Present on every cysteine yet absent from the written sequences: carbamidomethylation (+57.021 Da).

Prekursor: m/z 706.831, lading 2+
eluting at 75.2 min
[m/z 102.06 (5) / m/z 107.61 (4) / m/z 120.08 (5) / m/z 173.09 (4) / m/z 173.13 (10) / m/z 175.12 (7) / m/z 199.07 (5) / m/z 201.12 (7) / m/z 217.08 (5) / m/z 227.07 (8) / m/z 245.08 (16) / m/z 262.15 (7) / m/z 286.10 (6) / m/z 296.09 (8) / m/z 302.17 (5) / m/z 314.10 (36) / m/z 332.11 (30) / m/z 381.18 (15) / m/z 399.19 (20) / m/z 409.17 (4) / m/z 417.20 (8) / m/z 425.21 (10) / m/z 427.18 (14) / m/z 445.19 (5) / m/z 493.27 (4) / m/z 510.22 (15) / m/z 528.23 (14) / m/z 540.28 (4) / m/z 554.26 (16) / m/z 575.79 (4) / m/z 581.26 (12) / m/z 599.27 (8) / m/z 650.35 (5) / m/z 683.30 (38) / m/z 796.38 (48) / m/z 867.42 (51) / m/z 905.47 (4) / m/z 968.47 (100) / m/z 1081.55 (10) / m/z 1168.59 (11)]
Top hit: EDSITALEEYSR
Reliability: confident
Molecular formula: C59H93N15O25
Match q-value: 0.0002
Observed mass: 1411.647 Da
What each peak is:
[m/z 102.06 (5) = a(1)+ / m/z 107.61 (4) = unknown / m/z 120.08 (5) = unknown / m/z 173.09 (4) = TA internal / m/z 173.13 (10) = SI-CO internal / m/z 175.12 (7) = y(1)+ / m/z 199.07 (5) = unknown / m/z 201.12 (7) = SI internal / m/z 217.08 (5) = a(2)+ / m/z 227.07 (8) = b(2)-H2O+ / m/z 245.08 (16) = b(2)+ / m/z 262.15 (7) = y(2)+ / m/z 286.10 (6) = unknown / m/z 296.09 (8) = unknown / m/z 302.17 (5) = SIT internal / m/z 314.10 (36) = b(3)-H2O+ / m/z 332.11 (30) = b(3)+ / m/z 381.18 (15) = unknown / m/z 399.19 (20) = unknown / m/z 409.17 (4) = unknown / m/z 417.20 (8) = a(4)+ / m/z 425.21 (10) = y(3)+ / m/z 427.18 (14) = b(4)-H2O+ / m/z 445.19 (5) = b(4)+ / m/z 493.27 (4) = unknown / m/z 510.22 (15) = unknown / m/z 528.23 (14) = b(5)-H2O+ / m/z 540.28 (4) = unknown / m/z 554.26 (16) = y(4)+ / m/z 575.79 (4) = y(10)-H2O++ / m/z 581.26 (12) = unknown / m/z 599.27 (8) = b(6)-H2O+ / m/z 650.35 (5) = unknown / m/z 683.30 (38) = y(5)+ / m/z 796.38 (48) = y(6)+ / m/z 867.42 (51) = y(7)+ / m/z 905.47 (4) = unknown / m/z 968.47 (100) = y(8)+ / m/z 1081.55 (10) = y(9)+ / m/z 1168.59 (11) = y(10)+]

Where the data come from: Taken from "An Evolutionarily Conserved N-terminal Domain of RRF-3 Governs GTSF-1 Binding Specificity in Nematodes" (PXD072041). The study's record names Caenorhabditis briggsae and Pristionchus pacificus. Sample details: material: whole animals (gravid adults); genotype: wild type; treatment: IgG control (rabbit IgG); time: adult; extract: immunoprecipitation. Peptides were generated by digestion with trypsin. Instrument: Q Exactive Plus (fragmentation by HCD).